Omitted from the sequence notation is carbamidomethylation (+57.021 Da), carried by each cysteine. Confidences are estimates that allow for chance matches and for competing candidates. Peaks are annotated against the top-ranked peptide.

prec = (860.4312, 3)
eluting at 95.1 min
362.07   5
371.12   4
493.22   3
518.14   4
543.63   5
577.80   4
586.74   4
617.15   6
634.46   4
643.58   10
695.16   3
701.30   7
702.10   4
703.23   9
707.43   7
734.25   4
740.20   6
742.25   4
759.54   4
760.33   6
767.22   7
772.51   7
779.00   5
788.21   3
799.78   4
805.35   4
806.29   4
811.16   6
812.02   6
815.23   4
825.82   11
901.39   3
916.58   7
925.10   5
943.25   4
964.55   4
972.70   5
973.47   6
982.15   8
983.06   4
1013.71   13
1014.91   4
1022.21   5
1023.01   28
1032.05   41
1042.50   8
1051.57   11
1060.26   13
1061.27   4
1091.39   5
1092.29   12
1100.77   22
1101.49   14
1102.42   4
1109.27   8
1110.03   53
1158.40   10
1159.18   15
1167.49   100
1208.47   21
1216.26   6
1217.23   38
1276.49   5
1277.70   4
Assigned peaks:
y3+ +DVE 362.07
y5+ +GV 518.14
y12+ 1276.49
b6+ 701.30
b8+ +SL 901.39
b13++ 703.23
b17++ 925.10
b18++ +N 982.15
b20++ +VG 1060.26
b21++ +V 1110.03
b22++ +D 1167.49
b12-H2O++ 643.58
b21-H2O++ 1100.77
b19-NH3++ or b19-H2O++ 1023.01
y11-NH3+ or b22-H2O++ 1158.40
Hits:
#1 TTRTLQSLTTSLTNSNENVGVDVE (confidence 99%)
PTMs: none; Chemical formula: C105H179N31O44; Precursor mass error: -0.2 ppm; Intensity explained: 43%; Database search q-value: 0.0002; Protein match: Fatty acid synthase subunit alpha (fas2, Q10289); Species: Schizosaccharomyces pombe; Precursor neutral mass: 2578.272 Da; Order taken from the database: T1-Q6, S7-L8, T9-L12, N14-E17, V23-E24

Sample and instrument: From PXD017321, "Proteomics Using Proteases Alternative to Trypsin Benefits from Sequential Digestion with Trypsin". organism=Schizosaccharomyces pombe OY26. The sample: strain: oy26; material: whole cell lysate; extract: in-gel digest with GluC. The proteins underwent Glu-C digestion. Instrument: LTQ Orbitrap Elite; fragmentation: CID. Fragment masses are of low resolution, good to about 0.5 m/z.